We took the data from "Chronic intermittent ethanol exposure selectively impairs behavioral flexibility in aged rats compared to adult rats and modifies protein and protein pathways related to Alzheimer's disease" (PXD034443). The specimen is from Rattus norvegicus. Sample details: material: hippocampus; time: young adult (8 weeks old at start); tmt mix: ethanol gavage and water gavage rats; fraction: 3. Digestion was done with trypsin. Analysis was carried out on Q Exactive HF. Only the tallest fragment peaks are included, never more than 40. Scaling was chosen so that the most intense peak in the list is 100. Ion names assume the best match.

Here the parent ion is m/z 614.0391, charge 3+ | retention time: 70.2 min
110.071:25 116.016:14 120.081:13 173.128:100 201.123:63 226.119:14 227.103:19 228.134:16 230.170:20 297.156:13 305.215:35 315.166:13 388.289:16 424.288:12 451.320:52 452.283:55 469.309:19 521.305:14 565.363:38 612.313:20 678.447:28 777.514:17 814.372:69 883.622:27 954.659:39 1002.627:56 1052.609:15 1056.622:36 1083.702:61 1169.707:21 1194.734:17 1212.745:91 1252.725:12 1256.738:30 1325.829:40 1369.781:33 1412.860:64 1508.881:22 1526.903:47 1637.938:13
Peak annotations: 451.320 is y1+ +K(tmtpro), 883.622 is y2+ +K(tmtpro), 954.659 is y3+ +A, 1083.702 is y4+ +E, 1212.745 is y5+ +E, 1325.829 is y6+ +L, 1412.860 is y7+ +S, 1526.903 is y8+ +N, 201.123 is b2+ +SL, 1194.734 is y5-H2O+, 1508.881 is y8-H2O+, 173.128 is a2+, 228.134 is internal-LN, 297.156 is internal-LNS-H2O, 315.166 is internal-LNS, 305.215 is whole tag
Likeliest peptide: SLLNSLEEAK(tmtpro)K(tmtpro) (prob. 0.99)
PTMs: a TMTpro tag on K10 and a TMTpro tag on K11
Formula: C69[13C]14H144N16[15N]4O25
Theoretical neutral mass: 1839.0963 Da
Intensity explained: 53%
Bond coverage: 9 of 10
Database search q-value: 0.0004
Protein match: Clusterin (Clu, P05371)
Protein's organism: Rattus norvegicus
Order not fixed by the main ion series: S1-L2